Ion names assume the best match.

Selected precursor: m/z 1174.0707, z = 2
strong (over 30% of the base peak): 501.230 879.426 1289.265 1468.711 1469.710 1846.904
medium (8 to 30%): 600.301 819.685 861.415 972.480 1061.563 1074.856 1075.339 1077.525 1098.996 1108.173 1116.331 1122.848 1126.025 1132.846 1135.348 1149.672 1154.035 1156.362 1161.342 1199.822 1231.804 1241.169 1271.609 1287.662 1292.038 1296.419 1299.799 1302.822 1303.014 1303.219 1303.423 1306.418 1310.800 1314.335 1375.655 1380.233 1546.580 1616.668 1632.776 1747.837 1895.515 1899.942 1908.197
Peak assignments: y6+ = 501.230 | y7+ +V = 600.301 | y10+ +PFQ = 972.480 | y15+ = 1468.711 | b8+ = 879.426 | b10+ +PT = 1077.525 | b13+ +PSN = 1375.655 | b16+ +PFQ = 1747.837 | b17+ +V = 1846.904 | b8-H2O+ = 861.415 | y15+ M+1 = 1469.710
ID: SYPTPGLYPTPSNPFQVPSGPSG (weak)

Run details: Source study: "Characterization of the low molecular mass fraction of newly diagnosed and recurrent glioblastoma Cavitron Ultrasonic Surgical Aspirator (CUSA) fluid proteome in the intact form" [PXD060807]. The sample was prepared from Homo sapiens. Pilot peptidomic study of the low molecular mass (<10 kDa) fraction of ultrasonic surgical aspirator (CUSA) fluid from newly diagnosed and recurrent glioblastoma. Fluid was pooled by tumor state and collection zone: tumor core, the 5-ALA fluorescent periphery and the non-fluorescent periphery. Each of the six pools was analysed intact by LC-MS in technical triplicate. The sample: material: CUSA fluid from tumor core; clinical group: newly diagnosed glioblastoma; extract: <10 kDa filtrate, intact peptides (FASP); pooling: pooled across patients. The peptides were measured without protease digestion. Note that the instrument was LTQ Orbitrap Elite.